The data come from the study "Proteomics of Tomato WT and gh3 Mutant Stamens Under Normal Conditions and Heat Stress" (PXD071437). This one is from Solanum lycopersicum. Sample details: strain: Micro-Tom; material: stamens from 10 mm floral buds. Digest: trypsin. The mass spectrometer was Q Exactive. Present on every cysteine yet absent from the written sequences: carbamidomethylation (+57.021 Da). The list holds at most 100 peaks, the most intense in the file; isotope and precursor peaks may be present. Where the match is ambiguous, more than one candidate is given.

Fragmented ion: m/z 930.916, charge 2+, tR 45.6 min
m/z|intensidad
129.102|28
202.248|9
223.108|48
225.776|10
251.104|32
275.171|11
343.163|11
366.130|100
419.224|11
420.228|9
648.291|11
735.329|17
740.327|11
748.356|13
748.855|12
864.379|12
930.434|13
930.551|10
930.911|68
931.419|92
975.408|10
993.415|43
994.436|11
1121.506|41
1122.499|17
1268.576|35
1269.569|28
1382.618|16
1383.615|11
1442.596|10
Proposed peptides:
* SYDLNFKEESNDGSQK: 99%
Formula: C78H117N21O32
Calculated monoisotopic mass: 1859.8174 Da
Backbone bonds with an ion: 11 of 15
Species: Solanum lycopersicum
Peak identities: 366.13 b_3, 931.42 precursor++ 13C, 930.91 precursor++, 223.11 a_2, 993.42 y_9, 1121.51 y_10, 1268.58 y_11, 251.10 b_2, 1269.57 y_11 13C, 129.10 y_1-H2O, 735.33 y_7, 1382.62 y_12, 748.36 y_13++, 864.38 y_8, 748.86 y_13++ 13C, 275.17 y_2, 648.29 y_6, 1383.62 y_12 13C, 419.22 y_4, 343.16 internal DLN, 740.33 b_6, 1442.60 b_12, 975.41 y_9-H2O